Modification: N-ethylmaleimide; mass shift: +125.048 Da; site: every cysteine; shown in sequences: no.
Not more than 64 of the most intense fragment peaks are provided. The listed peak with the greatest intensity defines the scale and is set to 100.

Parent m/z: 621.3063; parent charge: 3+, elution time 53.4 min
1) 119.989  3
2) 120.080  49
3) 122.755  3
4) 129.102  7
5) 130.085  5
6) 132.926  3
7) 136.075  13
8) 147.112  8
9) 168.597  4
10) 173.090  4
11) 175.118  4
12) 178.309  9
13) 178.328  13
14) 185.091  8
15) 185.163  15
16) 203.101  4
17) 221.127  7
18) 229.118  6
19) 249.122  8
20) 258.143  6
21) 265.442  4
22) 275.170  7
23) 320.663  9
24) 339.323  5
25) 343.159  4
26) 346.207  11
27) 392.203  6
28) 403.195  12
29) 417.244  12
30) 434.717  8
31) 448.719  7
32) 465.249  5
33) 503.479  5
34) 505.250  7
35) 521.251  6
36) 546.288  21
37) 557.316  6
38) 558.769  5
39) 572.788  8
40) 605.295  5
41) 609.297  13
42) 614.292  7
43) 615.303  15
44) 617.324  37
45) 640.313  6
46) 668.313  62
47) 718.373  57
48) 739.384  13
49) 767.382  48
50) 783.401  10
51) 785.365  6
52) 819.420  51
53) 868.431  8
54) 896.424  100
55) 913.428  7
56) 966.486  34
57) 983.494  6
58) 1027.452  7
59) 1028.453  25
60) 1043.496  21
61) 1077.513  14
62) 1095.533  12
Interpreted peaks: 147.112: y1; 275.170: y2; 346.207: y3; 417.244: y4; 546.288: y5; 617.324: y6; 718.373: y7; 819.420: y8; 966.486: y9; 1095.533: y10; 521.251: y14^3; 505.250: b5; 668.313: b6; 767.382: b7; 896.424: b8; 448.719: b8^2; 1043.496: b9; 129.102: y1-H2O; 130.085: y1-NH3; 258.143: y2-NH3; 1077.513: y10-H2O; 614.292: b11-H2O^2; 785.365: b15-H2O^2; 739.384: a7; 868.431: a8; 615.303: precursor-H2O^3; 173.090: TA internal; 185.091: TT-H2O internal; 203.101: TT internal; 221.127: FT-CO internal; 229.118: VE internal; 249.122: FT internal; 343.159: AEAA internal; 120.080: imm F; 136.075: imm Y
Suggested sequence: SRGFGYVEFTTAEAAQK [0.99]
Modified residues: none
Molecular formula: C83H124N22O27
Precursor mass error: -1.9 ppm
Share of listed intensity explained: 77%
Bonds covered: 13 of 16
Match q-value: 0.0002
Measured neutral mass: 1860.897 Da

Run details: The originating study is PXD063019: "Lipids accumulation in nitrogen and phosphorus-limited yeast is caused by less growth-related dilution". Species in the dataset: Yarrowia lipolytica and Rhodotorula toruloides. Experimental condition: strain: IFO0880; material: cells; method: label-free data-dependent acquisition, Orbitrap Fusion Lumos. Digest: trypsin. Fragmentation mode: HCD.